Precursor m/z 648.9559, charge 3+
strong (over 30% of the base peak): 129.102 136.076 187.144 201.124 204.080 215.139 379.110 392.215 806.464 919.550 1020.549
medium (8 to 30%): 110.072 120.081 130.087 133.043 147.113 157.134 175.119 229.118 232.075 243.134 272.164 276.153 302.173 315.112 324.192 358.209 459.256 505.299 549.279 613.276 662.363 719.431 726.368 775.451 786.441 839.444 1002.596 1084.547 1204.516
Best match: LESAIYSDLYDM[+15.9949]HDEK - 60%; alternatively other - 40%
Measured neutral mass: 1943.846 Da
Matched peaks:
110.07,imm(H)
129.10,y1-H2O
130.09,y1-NH3
136.08,imm(Y)
147.11,y1
215.14,a2
243.13,b2
276.15,y2
302.17,a3
1204.52,y10-CH4SO

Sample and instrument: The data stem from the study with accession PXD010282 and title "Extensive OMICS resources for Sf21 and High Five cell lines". Organisms in this study: Spodoptera frugiperda and Trichoplusia ni. Experimental condition: strain: Sf21; material: cells; extract: tryptic peptides, high pH reversed-phase prefractionated; method: MaxQuant Andromeda peak list, HCD FTMS. The proteins underwent trypsin digestion. Multiply charged fragments may be listed at their singly charged m/z, since the data were charge-deconvoluted.